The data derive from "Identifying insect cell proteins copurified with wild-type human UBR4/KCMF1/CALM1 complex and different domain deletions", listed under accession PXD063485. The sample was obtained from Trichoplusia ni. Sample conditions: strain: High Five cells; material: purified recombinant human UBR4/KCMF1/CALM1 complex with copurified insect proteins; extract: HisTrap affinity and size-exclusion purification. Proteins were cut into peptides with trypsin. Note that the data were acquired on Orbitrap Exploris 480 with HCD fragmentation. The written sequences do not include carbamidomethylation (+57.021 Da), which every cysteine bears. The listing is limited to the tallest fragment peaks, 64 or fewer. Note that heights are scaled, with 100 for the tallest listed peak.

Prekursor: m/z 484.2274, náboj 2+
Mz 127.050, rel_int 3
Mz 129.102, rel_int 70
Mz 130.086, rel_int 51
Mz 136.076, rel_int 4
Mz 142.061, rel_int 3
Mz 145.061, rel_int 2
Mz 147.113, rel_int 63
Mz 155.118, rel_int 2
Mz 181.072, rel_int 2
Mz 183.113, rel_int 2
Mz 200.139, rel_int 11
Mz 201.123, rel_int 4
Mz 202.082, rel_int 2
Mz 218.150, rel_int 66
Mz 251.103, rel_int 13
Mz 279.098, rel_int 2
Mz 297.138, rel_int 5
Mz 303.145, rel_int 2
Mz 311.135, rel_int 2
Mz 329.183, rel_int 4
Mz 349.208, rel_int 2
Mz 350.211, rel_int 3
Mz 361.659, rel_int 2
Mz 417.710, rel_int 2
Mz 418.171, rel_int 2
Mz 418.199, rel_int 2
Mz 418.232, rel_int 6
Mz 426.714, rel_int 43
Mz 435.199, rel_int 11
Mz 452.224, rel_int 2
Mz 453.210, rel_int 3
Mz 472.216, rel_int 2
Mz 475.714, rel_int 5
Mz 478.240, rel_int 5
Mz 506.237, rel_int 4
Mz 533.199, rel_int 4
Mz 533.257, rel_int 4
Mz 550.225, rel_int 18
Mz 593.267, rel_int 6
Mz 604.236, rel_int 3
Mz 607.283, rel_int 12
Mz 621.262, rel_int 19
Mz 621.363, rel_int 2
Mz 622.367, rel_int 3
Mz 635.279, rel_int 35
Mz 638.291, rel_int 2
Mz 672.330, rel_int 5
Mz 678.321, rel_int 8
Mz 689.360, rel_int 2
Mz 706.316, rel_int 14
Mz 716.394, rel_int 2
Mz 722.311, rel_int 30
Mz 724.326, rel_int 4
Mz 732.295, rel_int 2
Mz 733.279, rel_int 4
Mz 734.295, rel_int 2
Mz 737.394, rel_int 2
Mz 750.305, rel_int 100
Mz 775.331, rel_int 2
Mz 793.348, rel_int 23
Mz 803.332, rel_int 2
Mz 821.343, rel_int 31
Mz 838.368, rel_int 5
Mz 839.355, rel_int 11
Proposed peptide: DYRDAEAK - high, 99%
Formula: C40H62N12O16
Monoisotopic mass: 966.4407 Da
Precursor error: -0.4 ppm
Protein match: Ataxin-2-like protein (LOC113495904, A0A7E5VQT9)
Protein positions: 214-221
Termini: one end was not made by the enzyme
What each peak is:
Mz 127.050, rel_int 3, id n/a
Mz 129.102, rel_int 70, id y1-H2O
Mz 130.086, rel_int 51, id y1-NH3
Mz 136.076, rel_int 4, id imm Y
Mz 142.061, rel_int 3, id n/a
Mz 145.061, rel_int 2, id n/a
Mz 147.113, rel_int 63, id y1
Mz 155.118, rel_int 2, id n/a
Mz 181.072, rel_int 2, id n/a
Mz 183.113, rel_int 2, id n/a
Mz 200.139, rel_int 11, id y2-H2O
Mz 201.123, rel_int 4, id y2-NH3
Mz 202.082, rel_int 2, id n/a
Mz 218.150, rel_int 66, id y2
Mz 251.103, rel_int 13, id a2
Mz 279.098, rel_int 2, id b2
Mz 297.138, rel_int 5, id n/a
Mz 303.145, rel_int 2, id n/a
Mz 311.135, rel_int 2, id b5²⁺
Mz 329.183, rel_int 4, id y3-H2O
Mz 349.208, rel_int 2, id n/a
Mz 350.211, rel_int 3, id n/a
Mz 361.659, rel_int 2, id n/a
Mz 417.710, rel_int 2, id y7-H2O²⁺
Mz 418.171, rel_int 2, id b3-NH3
Mz 418.199, rel_int 2, id y7-NH3²⁺
Mz 418.232, rel_int 6, id y4
Mz 426.714, rel_int 43, id y7²⁺
Mz 435.199, rel_int 11, id b3
Mz 452.224, rel_int 2, id n/a
Mz 453.210, rel_int 3, id n/a
Mz 472.216, rel_int 2, id int(RDAE)
Mz 475.714, rel_int 5, id p-NH3²⁺
Mz 478.240, rel_int 5, id n/a
Mz 506.237, rel_int 4, id int(YRDA)
Mz 533.199, rel_int 4, id b4-NH3
Mz 533.257, rel_int 4, id y5
Mz 550.225, rel_int 18, id b4
Mz 593.267, rel_int 6, id a5
Mz 604.236, rel_int 3, id b5-NH3
Mz 607.283, rel_int 12, id n/a
Mz 621.262, rel_int 19, id b5
Mz 621.363, rel_int 2, id n/a
Mz 622.367, rel_int 3, id n/a
Mz 635.279, rel_int 35, id n/a
Mz 638.291, rel_int 2, id n/a
Mz 672.330, rel_int 5, id y6-NH3
Mz 678.321, rel_int 8, id n/a
Mz 689.360, rel_int 2, id y6
Mz 706.316, rel_int 14, id n/a
Mz 716.394, rel_int 2, id n/a
Mz 722.311, rel_int 30, id a6
Mz 724.326, rel_int 4, id n/a
Mz 732.295, rel_int 2, id b6-H2O
Mz 733.279, rel_int 4, id b6-NH3
Mz 734.295, rel_int 2, id n/a
Mz 737.394, rel_int 2, id n/a
Mz 750.305, rel_int 100, id b6
Mz 775.331, rel_int 2, id n/a
Mz 793.348, rel_int 23, id a7
Mz 803.332, rel_int 2, id b7-H2O
Mz 821.343, rel_int 31, id b7
Mz 838.368, rel_int 5, id n/a
Mz 839.355, rel_int 11, id n/a